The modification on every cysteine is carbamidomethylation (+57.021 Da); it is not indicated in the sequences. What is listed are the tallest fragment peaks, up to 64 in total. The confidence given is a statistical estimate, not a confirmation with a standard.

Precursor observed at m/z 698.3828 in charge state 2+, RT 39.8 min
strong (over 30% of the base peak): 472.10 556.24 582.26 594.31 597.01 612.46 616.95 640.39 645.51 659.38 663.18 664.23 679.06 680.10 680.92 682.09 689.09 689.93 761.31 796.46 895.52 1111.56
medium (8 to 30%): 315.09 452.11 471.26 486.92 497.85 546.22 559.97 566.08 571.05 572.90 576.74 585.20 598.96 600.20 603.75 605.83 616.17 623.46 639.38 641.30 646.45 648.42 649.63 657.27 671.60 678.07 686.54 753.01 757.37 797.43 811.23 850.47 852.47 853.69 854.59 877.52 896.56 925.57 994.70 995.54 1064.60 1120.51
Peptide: GDASAVVHLQSAIK
Confidence: very strong
Explained intensity: 26%
Cleavages seen: 6 of 13
Neutral mass: 1394.751 Da
Order taken from the database: G1-D2, A3-A5, Q10-K14
Peak labels:
895.52  y_8
796.46  y_7
689.09  prec-H2O²⁺
582.26  b_7-H2O
659.38  y_6
612.46  y_12²⁺
994.70  y_9
850.47  b_9
546.22  y_5
600.20  b_7
797.43  y_7 iso1
896.56  y_8 iso1
877.52  y_8-H2O
995.54  y_9 iso1
497.85  y_9²⁺

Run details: Peptides were produced with trypsin as the protease. These are CID spectra. Fragments were measured at unit resolution, so match them within 0.5 m/z.